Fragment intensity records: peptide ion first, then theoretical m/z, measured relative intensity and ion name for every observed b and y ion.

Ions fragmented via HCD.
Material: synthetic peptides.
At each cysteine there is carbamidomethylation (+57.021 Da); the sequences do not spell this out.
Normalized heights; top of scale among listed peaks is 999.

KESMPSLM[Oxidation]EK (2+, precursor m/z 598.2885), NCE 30
147.113 172 y1
258.145 298 b2
276.155 84 y2
345.177 68 b3
360.683 70 y6 2+
423.191 114 y3
476.217 221 b4
536.275 62 y4
623.307 94 y5
720.360 999 y6
773.386 104 b7
851.400 168 y7
920.422 101 b8
938.432 765 y8
1049.464 170 b9
1067.475 566 y9

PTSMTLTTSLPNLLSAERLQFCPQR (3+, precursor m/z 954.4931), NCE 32
175.119 147 y1
199.108 191 b2
286.140 253 b3
400.230 42 y3
417.180 75 b4
518.228 119 b5
552.790 53 y8 2+
560.261 33 y4
631.312 64 b6
696.346 69 y11 2+
707.329 24 y5
732.360 37 b7
752.888 22 y12 2+
809.430 19 y13 2+
835.388 24 y6
914.978 551 y15 2+
948.472 54 y7
971.520 175 y16 2+
1015.036 371 y17 2+
1065.560 561 y18 2+
1104.573 22 y8
1116.084 999 y19 2+
1151.609 25 b21 2+
1172.626 479 y20 2+
1223.150 465 y21 2+
1280.151 35 b23 2+
1288.670 139 y22 2+
1332.186 235 y23 2+

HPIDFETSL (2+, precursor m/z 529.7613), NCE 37
110.071 506 imm(H)
132.102 999 y1
219.134 663 y2
235.119 445 b2
463.230 270 b4
610.298 433 b5
739.341 297 b6

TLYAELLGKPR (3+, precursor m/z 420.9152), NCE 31
175.119 84 y1
215.139 356 b2
272.172 200 y2
285.690 60 y5 2+
342.232 119 y6 2+
400.267 93 y3
406.753 198 y7 2+
442.272 440 y8 2+
449.239 79 b4
457.288 999 y4
523.803 771 y9 2+
570.372 740 y5
580.345 85 y10 2+
683.456 413 y6
812.499 434 y7
883.536 219 y8

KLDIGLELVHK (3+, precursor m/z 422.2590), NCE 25
142.589 5 y2 2+
147.113 123 y1
192.124 19 y3 2+
235.652 3 b4 2+
242.186 26 b2
248.666 204 y4 2+
264.163 42 b5 2+
284.172 422 y2
313.187 152 y5 2+
320.705 18 b6 2+
357.213 120 b3
369.729 141 y6 2+
383.240 455 y3
385.226 21 b7 2+
398.240 124 y7 2+
441.768 3 b8 2+
454.782 149 y8 2+
470.297 129 b4
496.324 837 y4
512.295 175 y9 2+
527.319 999 b5
559.832 63 b10 2+
568.837 308 y10 2+
625.367 859 y5
640.403 502 b6
738.451 87 y6
769.445 244 b7
795.472 167 y7
882.529 38 b8
908.556 30 y8
981.598 36 b9
1023.583 15 y9

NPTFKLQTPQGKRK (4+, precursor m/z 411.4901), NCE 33
147.113 121 y1
212.103 83 b2
238.485 45 y6 3+
244.669 39 y4 2+
303.214 68 y2
308.698 40 y5 2+
351.203 31 b6 2+
352.549 16 y9 3+
357.224 999 y6 2+
395.247 196 y10 3+
407.748 522 y7 2+
431.309 48 y3
444.270 191 y11 3+
447.582 19 b12 3+
471.778 177 y8 2+
477.953 247 y12 3+
488.330 422 y4
510.303 76 y13 3+
528.320 448 y9 2+
592.367 282 y10 2+
616.389 183 y5
665.901 80 y11 2+
701.398 20 b6
713.442 423 y6
716.425 78 y12 2+
814.489 119 y7
942.548 42 y8
1055.632 35 y9

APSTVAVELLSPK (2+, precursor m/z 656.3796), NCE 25
147.113 18 y1
169.097 174 b2
244.166 170 y2
256.129 104 b3
331.198 355 y3
357.177 97 b4
444.282 49 y4
456.245 279 b5
478.295 9 y9 2+
527.282 105 b6
557.366 62 y5
620.861 625 y12 2+
626.351 57 b7
686.408 202 y6
755.393 25 b8
785.477 330 y7
856.514 999 y8
868.477 48 b9
955.582 307 y9
981.562 135 b10
1056.630 204 y10
1068.594 31 b11
1143.662 453 y11
1240.715 18 y12

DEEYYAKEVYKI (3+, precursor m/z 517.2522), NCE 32
132.102 520 y1
245.077 999 b2
260.197 591 y2
374.119 222 b3
390.237 187 y6 2+
423.260 246 y3
425.755 329 y7 2+
507.287 546 y8 2+
522.329 143 y4
537.183 52 b4
588.819 537 y9 2+
651.371 264 y5
653.340 478 y10 2+
717.861 56 y11 2+
779.466 154 y6
850.503 227 y7
1013.567 122 y8

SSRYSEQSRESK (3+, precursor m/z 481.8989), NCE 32
147.113 413 y1
175.071 133 b2
234.145 728 y2
331.172 266 b3
367.693 211 y6 2+
494.236 281 b4
541.255 421 b9 2+
581.268 644 b5
605.776 999 b10 2+
606.321 854 y5
649.292 669 b11 2+
678.829 209 y11 2+
710.310 882 b6
734.379 362 y6

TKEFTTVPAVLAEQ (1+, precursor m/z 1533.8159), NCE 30
147.076 31 y1
230.150 95 b2
347.156 60 y3
359.193 73 b3
460.240 132 y4
506.261 123 b4
559.309 106 y5
607.309 117 b5
708.356 100 b6
727.398 999 y7
807.425 718 b7
826.467 77 y8
904.477 27 b8
975.515 116 b9
1074.583 225 b10
1187.667 127 b11
1258.704 85 b12
1387.747 85 b13

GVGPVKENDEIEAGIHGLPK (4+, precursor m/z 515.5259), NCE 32
147.113 642 y1
157.097 719 b2
214.119 157 b3
244.166 999 y2
276.169 172 y5 2+
361.221 91 y7 2+
396.740 350 y8 2+
414.271 259 y4
461.261 447 y9 2+
517.803 144 y10 2+
550.621 57 y15 3+
551.330 420 y5
583.644 70 y16 3+
634.312 60 b12 2+
635.002 326 y18 3+
667.377 75 b7
721.436 416 y7
792.473 574 y8
825.428 87 y15 2+
896.447 59 b9
921.515 449 y9